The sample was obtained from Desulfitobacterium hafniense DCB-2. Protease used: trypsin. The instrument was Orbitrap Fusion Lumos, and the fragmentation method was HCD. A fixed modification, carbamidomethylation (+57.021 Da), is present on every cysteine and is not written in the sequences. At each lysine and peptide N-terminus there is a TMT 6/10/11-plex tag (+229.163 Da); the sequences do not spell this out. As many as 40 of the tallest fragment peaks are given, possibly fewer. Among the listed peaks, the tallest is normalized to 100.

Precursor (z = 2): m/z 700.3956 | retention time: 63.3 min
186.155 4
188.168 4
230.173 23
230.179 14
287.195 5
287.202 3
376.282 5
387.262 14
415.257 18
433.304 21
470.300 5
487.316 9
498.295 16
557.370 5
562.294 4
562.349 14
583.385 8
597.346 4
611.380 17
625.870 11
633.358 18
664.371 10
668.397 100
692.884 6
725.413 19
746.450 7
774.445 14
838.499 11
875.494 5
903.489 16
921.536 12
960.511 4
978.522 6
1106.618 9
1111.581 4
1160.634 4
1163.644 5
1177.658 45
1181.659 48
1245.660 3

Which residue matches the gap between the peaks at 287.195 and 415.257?
The match is glutamine (Q): gap 128.062, residue mass 128.059.

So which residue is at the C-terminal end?
The residue is lysine (K).

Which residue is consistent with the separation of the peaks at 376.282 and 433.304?
The distance between the peaks is 57.022, which fits the residue mass of glycine (G), 57.021.

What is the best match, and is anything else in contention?
GQM(ox)LYEGK
Probability: 0.99

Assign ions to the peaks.
precursor-64^2+	668.397
intact tag	230.173
y2	433.304
y4	725.413
b2	415.257
b4-64	611.380
b6-64	903.489
b3-64	498.295
a2	387.262
b5-64	774.445
y3	562.349
y6-64	921.536
y5	838.499
b1	287.195
y1	376.282
b7-64	960.511
b3	562.294

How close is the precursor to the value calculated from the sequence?
Expected m/z 700.3864; deviation +13.1 ppm.

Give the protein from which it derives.
Phosphoribosylaminoimidazole-succinocarboxamide synthase (purC, B8FP01), residues 4 to 11.

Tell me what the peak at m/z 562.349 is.
You are looking at y3 at m/z 562.349, which corresponds to the last 3 residues (EGK), charge 1+.

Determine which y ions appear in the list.
y1, y2, y3, y4 and y5.